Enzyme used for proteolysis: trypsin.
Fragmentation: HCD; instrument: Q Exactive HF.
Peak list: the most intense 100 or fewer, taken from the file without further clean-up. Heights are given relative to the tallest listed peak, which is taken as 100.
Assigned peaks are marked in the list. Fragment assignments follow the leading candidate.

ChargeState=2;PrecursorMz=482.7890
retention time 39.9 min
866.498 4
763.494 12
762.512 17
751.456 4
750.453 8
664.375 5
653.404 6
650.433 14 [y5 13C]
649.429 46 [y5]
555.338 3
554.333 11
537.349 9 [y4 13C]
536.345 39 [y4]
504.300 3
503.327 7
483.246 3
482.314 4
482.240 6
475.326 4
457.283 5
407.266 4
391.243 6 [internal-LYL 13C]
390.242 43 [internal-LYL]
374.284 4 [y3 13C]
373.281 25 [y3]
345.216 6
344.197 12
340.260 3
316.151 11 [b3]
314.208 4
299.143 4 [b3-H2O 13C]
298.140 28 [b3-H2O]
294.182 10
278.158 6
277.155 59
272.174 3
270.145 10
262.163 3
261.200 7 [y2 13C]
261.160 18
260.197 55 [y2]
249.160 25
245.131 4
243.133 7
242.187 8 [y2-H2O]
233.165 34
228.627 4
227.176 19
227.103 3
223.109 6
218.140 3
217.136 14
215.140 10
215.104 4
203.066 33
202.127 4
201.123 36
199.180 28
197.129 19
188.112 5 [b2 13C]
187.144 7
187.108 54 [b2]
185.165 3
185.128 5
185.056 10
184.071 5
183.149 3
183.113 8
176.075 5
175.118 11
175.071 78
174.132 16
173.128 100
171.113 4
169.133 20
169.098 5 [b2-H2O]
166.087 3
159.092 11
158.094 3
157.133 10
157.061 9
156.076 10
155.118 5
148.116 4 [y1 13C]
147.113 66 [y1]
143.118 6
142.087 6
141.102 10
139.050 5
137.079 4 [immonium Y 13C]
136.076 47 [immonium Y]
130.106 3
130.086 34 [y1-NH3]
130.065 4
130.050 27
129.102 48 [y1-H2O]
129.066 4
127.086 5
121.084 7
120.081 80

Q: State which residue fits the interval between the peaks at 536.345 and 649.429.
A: The peaks are 113.084 apart, matching leucine or isoleucine (L/I) with residue mass 113.084.

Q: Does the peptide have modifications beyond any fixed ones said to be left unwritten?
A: No.

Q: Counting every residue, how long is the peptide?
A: Its length is 8 residues.

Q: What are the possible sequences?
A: VSELYLIK (prob. 0.99)